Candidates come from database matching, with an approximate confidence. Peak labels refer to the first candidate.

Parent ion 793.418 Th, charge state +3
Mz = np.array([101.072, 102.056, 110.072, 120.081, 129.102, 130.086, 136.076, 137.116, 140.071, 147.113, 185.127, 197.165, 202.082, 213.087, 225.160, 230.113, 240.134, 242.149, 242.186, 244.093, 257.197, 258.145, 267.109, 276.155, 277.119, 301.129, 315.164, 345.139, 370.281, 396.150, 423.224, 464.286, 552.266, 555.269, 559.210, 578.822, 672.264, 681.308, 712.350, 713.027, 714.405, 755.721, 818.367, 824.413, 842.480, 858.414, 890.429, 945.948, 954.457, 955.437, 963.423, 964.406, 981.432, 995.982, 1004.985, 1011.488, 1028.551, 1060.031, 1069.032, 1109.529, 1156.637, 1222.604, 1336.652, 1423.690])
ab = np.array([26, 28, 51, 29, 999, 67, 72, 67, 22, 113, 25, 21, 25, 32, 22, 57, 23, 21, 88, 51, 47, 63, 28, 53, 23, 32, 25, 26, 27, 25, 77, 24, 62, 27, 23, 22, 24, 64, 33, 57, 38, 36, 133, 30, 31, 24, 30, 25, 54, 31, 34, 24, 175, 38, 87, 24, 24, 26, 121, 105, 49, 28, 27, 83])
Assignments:
mz,ion
147.113,y1 +K
276.155,y2 +E
423.224,y3 +F
552.266,y4 +E
681.308,y5 +E
818.367,y6 +H
981.432,y7 +Y
1109.529,y8 +K
555.269,y8²⁺
1222.604,y9 +I
1336.652,y10 +N
1423.690,y11 +S
712.350,y11²⁺
890.429,y14²⁺ +DQI
954.457,y15²⁺ +Q
1004.985,y16²⁺ +T
1069.032,y17²⁺ +K
713.027,y17³⁺
755.721,y18³⁺ +K
242.186,b2 +IK
370.281,b3 +K
714.405,b6 +TQD
842.480,b7 +Q
1156.637,b10 +ISN
578.822,b10²⁺
129.102,y1-H2O
130.086,y1-NH3
258.145,y2-H2O
963.423,y7-H2O
964.406,y7-NH3
824.413,y13-NH3²⁺
945.948,y15-NH3²⁺
995.982,y16-H2O²⁺
1060.031,y17-H2O²⁺
225.160,b2-NH3
202.082,SN internal
230.113,TQ internal
242.149,QI internal
244.093,QD internal
257.197,KK internal
267.109,HE internal
277.119,EF internal
301.129,YH internal
315.164,ISN internal
345.139,TQD internal
396.150,HEE internal
559.210,YHEE internal
101.072,Q immonium
102.056,E immonium
110.072,H immonium
120.081,F immonium
136.076,Y immonium
Peptide candidates:
- IKKTQDQISNIKYHEEFEK, 99%
PTMs: none | Formula: C106H168N28O34 | Monoisotopic mass: 2377.2278 Da | Bonds covered: 18 of 18 | Protein match: LIM and SH3 domain protein 1 (LASP1, Q14847) | Location: 110-128 | Precursor neutral mass: 2377.232 Da | Order not fixed by the main ion series: none

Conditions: Sample source (organism): Homo sapiens. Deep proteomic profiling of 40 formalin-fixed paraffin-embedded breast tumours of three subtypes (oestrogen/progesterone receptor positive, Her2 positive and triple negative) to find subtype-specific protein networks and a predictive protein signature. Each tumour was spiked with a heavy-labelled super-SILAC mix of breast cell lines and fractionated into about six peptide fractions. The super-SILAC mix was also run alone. Peptides were produced with trypsin as the protease. Fragmentation used: HCD.